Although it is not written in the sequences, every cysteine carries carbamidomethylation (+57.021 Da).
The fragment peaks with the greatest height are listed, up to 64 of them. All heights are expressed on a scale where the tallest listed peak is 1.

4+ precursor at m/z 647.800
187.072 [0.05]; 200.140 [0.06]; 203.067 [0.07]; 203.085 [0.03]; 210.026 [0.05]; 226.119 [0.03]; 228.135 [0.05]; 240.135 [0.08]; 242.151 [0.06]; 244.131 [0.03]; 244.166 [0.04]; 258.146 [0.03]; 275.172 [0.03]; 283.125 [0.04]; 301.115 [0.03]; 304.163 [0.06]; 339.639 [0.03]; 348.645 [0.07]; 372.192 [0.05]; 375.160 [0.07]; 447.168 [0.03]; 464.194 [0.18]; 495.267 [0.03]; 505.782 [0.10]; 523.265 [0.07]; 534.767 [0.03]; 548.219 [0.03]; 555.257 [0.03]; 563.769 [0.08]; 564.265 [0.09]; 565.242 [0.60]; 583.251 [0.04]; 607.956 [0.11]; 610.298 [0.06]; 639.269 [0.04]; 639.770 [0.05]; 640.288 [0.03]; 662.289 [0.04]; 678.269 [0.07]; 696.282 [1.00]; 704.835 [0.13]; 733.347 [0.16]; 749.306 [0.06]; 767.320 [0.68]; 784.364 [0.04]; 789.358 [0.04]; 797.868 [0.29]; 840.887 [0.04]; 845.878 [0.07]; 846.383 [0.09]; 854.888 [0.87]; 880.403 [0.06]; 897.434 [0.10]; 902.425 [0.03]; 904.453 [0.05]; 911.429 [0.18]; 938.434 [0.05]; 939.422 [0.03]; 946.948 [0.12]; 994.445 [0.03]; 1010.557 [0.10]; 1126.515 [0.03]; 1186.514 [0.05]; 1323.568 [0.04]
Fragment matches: int. GE at 187.072; int. NL-CO at 200.140; int. AM at 203.085; int. NL at 228.135; b3-H2O at 240.135; int. LQ at 242.151; b3 at 258.146; y4^2 at 283.125; int. GEN at 301.115; y2 at 304.163; y5-H2O^2 at 339.639; y5^2 at 348.645; y6-H2O^2 at 375.160; y3-NH3 at 447.168; y3 at 464.194; a5 at 495.267; b5 at 523.265; y4-NH3 at 548.219; b11-NH3^2 at 555.257; b11^2 at 563.769; y4 at 565.242; int. PGQGEN at 583.251; b18^3 at 607.956; b6 at 610.298; y5-H2O at 678.269; y5 at 696.282; b14^2 at 704.835; b15^2 at 733.347; y6-H2O at 749.306; y6 at 767.320; b8 at 784.364; b16-NH3^2 at 789.358; b16^2 at 797.868; b17-H2O^2 at 845.878; b17-NH3^2 at 846.383; b17^2 at 854.888; y7 at 880.403; b18-H2O^2 at 902.425; b18^2 at 911.429; b19-NH3^2 at 938.434; b19^2 at 946.948; y8 at 994.445
Candidate: GSLQHSSSGERPGQGENLAMTCER, confident, 99%
Molecular formula: C101H166N36O40S2
Calculated mass: 2587.1503 Da
Intensity explained: 84%
Bonds covered: 14 of 23
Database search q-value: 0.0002
Organism: Nematostella vectensis
Precursor neutral mass: 2587.171 Da

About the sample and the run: This one is from Nematostella vectensis. Sample details: material: whole polyps (3 females pooled); strain: North Carolina population; treatment: control (20 °C, normal conditions). Digestion enzyme: trypsin. Fragmentation was carried out by HCD, with Q Exactive as the instrument.